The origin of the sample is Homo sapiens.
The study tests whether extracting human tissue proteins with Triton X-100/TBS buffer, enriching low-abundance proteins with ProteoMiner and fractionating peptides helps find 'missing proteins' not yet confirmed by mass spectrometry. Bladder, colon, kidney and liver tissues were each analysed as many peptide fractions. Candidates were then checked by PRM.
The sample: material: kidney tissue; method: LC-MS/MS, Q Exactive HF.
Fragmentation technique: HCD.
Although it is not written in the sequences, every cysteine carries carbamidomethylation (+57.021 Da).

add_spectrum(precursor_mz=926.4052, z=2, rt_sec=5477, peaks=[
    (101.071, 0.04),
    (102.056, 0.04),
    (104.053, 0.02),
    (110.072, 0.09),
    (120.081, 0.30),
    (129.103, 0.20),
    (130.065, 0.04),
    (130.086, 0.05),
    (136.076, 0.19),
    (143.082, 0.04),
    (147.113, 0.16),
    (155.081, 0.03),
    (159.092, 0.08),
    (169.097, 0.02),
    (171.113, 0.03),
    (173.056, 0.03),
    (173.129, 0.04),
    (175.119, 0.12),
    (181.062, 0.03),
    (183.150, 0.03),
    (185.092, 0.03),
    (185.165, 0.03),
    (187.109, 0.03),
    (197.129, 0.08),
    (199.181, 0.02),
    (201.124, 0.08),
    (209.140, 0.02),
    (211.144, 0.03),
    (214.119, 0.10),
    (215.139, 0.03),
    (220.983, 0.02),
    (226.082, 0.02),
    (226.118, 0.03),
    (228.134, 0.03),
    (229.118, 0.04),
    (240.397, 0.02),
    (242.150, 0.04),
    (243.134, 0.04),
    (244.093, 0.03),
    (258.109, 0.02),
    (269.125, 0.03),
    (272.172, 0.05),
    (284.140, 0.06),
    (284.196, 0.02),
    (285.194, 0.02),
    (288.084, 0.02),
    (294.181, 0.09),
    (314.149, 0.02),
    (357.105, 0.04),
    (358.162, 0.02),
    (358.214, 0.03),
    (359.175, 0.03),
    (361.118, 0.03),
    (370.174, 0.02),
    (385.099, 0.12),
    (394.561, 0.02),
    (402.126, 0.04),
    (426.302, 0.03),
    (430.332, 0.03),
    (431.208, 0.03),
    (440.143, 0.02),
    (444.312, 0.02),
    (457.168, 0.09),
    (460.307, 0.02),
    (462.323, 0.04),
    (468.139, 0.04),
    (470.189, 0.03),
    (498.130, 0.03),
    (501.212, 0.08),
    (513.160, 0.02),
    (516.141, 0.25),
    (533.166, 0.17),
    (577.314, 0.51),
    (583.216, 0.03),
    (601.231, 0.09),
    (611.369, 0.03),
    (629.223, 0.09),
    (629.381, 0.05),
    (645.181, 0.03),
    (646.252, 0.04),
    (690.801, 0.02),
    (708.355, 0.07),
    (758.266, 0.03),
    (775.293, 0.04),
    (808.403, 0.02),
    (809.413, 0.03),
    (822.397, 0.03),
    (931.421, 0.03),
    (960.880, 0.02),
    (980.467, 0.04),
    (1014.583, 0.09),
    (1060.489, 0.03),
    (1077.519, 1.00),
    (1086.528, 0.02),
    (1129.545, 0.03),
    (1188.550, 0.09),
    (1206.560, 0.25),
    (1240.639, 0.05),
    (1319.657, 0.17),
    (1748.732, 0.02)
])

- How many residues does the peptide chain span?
  Its length is 16 residues.

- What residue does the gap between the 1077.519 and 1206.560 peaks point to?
  The gap comes to 129.041. The residue that fits is glutamate (E), residue mass 129.043.

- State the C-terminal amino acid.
  K, lysine.

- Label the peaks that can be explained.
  {"147.11": "y1", "294.18": "y2", "577.31": "y4", "708.36": "y5", "822.40": "y6", "980.47": "y8", "1077.52": "y9", "1206.56": "y10", "1319.66": "y11", "173.06": "b2", "288.08": "b3", "402.13": "b4", "533.17": "b5", "646.25": "b6", "775.29": "b7", "129.10": "y1-H2O", "130.09": "y1-NH3", "1060.49": "y9-NH3", "1188.55": "y10-H2O", "385.10": "b4-NH3", "516.14": "b5-NH3", "629.22": "b6-NH3", "758.27": "b7-NH3", "185.09": "internal PS", "215.14": "internal LE-CO", "243.13": "internal LE", "284.14": "internal PW", "359.18": "internal NML", "361.12": "internal DNM", "370.17": "internal PSAN", "431.21": "internal PWF", "501.21": "internal PSANM", "102.06": "immonium E", "104.05": "immonium M", "120.08": "immonium F", "159.09": "immonium W"}

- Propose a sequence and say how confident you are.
  N(+0.98)GDNMLEPSANMPWFK (99%)